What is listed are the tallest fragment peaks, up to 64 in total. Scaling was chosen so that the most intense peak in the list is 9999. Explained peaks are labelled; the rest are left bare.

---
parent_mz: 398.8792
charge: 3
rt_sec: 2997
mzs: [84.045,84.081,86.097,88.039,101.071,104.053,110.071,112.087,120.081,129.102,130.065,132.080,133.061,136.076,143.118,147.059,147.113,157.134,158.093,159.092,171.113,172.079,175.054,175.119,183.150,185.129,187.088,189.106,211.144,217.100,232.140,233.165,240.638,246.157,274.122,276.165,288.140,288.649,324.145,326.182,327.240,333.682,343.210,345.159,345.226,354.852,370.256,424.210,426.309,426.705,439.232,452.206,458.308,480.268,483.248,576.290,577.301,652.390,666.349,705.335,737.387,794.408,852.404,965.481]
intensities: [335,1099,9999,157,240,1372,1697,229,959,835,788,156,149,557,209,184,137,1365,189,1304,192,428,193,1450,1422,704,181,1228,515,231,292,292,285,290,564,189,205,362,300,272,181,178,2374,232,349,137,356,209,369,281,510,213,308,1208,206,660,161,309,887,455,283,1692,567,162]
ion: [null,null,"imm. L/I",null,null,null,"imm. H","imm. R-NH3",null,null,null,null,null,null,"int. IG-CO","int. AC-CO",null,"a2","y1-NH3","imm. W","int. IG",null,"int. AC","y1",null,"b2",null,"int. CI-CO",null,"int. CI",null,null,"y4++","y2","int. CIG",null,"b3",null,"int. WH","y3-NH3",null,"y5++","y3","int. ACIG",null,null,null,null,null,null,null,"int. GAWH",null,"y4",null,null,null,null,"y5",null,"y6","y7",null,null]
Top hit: IACIGAWHPAR (99%)
Calculated mass: 1193.6128 Da
Intensity explained: 64%
Bond coverage: 9 of 10
Precursor neutral mass: 1193.616 Da

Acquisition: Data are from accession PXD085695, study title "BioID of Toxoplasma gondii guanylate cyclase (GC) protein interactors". The sample was obtained from Toxoplasma gondii RH. Tachyzoites grown in HFF with 160 µM biotin for 18 h, lysed in RIPA; streptavidin magnetic bead capture, stringent washes, on-bead trypsin digestion; nanoLC-MS/MS on CSH C18 (2 h gradient), Q Exactive HF. The enzyme used for digestion was trypsin.